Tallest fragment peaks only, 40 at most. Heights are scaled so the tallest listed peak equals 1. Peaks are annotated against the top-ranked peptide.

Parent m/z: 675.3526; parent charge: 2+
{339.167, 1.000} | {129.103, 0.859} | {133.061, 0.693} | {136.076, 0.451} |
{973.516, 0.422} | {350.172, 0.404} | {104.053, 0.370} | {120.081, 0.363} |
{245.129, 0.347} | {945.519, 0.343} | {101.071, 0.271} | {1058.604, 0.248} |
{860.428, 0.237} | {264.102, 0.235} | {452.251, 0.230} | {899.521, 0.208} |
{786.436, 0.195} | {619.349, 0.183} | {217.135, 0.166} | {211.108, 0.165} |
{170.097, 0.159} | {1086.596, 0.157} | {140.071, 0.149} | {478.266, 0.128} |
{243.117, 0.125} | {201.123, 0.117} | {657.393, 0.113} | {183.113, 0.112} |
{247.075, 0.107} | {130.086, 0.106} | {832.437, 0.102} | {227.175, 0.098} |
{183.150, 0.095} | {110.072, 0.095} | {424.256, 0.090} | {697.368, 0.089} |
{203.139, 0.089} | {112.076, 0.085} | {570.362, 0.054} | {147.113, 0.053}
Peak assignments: 133.06 [y1 +N], 264.10 [y2 +M], 697.37 [b5], 860.43 [b6 +Y], 973.52 [b7 +L], 1086.60 [b8 +I], 247.08 [y2-17], 832.44 [a6], 945.52 [a7], 1058.60 [a8], 104.05 [imm(M)], 136.08 [imm(Y)]
Ranking:
  IRYYTYLIMN (secure)
PTMs: none; Formula: C64H96N14O16S; Theoretical neutral mass: 1348.6849 Da; Precursor error: +4.2 ppm; From protein: Complement C3 (C3, A0A9L0RG95); Residues: 559-568; Protein's organism: Equus caballus; Measured neutral mass: 1348.691 Da; Stretches of unproven order: I1-T5

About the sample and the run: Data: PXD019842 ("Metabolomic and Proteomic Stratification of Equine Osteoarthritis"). The origin of the sample is Equus caballus. Sample conditions: material: synovial fluid; extract: ProteoMiner depleted. The proteins underwent trypsin digestion. Data acquired on Q Exactive.